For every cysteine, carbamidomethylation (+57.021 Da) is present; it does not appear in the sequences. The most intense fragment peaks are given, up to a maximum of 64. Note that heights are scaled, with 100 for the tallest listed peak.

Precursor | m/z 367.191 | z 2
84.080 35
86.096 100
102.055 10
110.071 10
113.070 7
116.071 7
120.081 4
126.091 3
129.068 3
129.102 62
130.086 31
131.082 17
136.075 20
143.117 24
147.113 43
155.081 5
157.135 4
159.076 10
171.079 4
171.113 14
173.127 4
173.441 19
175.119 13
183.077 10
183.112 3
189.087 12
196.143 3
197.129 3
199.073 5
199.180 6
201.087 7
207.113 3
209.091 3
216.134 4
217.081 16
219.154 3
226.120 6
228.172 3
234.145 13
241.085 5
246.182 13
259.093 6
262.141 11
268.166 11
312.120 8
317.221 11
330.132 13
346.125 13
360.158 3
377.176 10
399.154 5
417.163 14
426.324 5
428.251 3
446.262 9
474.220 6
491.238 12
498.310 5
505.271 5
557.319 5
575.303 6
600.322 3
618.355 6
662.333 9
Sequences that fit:
* ASEEAVK, high, 99%
Chemical formula: C30H52N8O13
Monoisotopic mass: 732.3654 Da
Bonds covered: 6 of 6
Protein match: Acetyl-CoA C-acetyltransferase (atoB, D5RE94)
Location: 260-266
Protein's organism: Fusobacterium nucleatum
Precursor neutral mass: 732.367 Da
Peptide ends: one end was not made by the enzyme
Annotated peaks: y1 = 147.113, y2 = 246.182, y3 = 317.221, y4 = 446.262, y5 = 575.303, y6 = 662.333, b2 = 159.076, b4 = 417.163, y1-18 = 129.102, y1-17 = 130.086, y2-18 = 228.172, y4-18 = 428.251, b4-18 = 399.154, a2 = 131.082, int. EEA-18 = 312.120, int. EEA = 330.132, int. SEE = 346.125, immonium K-17 = 84.080, immonium E = 102.055

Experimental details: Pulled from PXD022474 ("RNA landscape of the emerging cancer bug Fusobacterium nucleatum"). The sample comes from Fusobacterium nucleatum subsp. nucleatum ATCC 23726. The sample: strain: ATCC 23726. Proteolytic enzyme: trypsin. The spectra come from Orbitrap Fusion, and fragmentation was by HCD.